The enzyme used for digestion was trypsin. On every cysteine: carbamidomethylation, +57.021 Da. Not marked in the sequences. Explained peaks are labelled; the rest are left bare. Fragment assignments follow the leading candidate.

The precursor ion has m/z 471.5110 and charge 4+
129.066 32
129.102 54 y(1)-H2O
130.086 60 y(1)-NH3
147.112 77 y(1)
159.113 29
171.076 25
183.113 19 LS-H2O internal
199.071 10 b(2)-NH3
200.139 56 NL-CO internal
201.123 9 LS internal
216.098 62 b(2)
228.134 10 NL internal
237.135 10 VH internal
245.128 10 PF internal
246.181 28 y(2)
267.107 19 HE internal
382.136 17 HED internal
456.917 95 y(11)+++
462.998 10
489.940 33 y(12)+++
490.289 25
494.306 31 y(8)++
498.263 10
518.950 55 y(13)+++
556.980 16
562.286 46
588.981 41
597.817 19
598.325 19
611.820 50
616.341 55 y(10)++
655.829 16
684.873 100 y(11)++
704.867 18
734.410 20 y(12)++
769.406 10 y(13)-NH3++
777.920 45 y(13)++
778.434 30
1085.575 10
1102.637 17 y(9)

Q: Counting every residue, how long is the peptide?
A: Residue count: 16.

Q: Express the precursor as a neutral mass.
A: From (m/z − 1.00728) × 4 we get 1882.015 Da.

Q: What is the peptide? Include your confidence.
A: TNLSVHEDKNRVPFVK 99%

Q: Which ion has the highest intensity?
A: The peak at m/z 684.873 comes from y(11)++, that is, the last 11 residues (HEDKNRVPFVK), charge 2+.

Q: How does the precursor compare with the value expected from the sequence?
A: The calculated value is m/z 471.5088, and the resulting error is +4.7 ppm.

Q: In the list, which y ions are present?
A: y1, y2, y8, y9, y10, y11, y12 and y13.

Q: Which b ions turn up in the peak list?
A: b2.